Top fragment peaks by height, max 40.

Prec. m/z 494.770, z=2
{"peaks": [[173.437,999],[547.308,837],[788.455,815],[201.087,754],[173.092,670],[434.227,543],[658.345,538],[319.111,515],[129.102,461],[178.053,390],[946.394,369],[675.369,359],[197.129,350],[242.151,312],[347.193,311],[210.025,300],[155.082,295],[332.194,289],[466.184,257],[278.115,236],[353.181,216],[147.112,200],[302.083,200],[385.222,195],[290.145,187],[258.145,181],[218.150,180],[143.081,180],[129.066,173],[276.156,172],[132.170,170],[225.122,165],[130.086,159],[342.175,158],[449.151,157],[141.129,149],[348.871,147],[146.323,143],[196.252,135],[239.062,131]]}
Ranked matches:
#1 AELQLSAEK, probability 99%
Mods: none
Molecular formula: C42H73N11O16
Monoisotopic mass: 987.5237 Da
Backbone bonds with an ion: 7 of 8
Protein match: HAUS augmin-like complex subunit 1 (Haus1, Q8BHX1)
Neutral mass: 987.525 Da
Peaks accounted for: 129.102 = y1-H2O, 130.086 = y1-NH3, 147.112 = y1, 173.092 = a2, 201.087 = b2, 242.151 = internal LQ, 258.145 = y2-H2O, 276.156 = y2, 347.193 = y3, 434.227 = y4, 547.308 = y5, 658.345 = y6-NH3, 675.369 = y6, 788.455 = y7

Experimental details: Sample: Mus musculus. Conditions of this sample: material: testis lysate; treatment: SLX/SLXL1 antibody immunoprecipitation. Proteolysis: trypsin. Method used for fragmentation: HCD.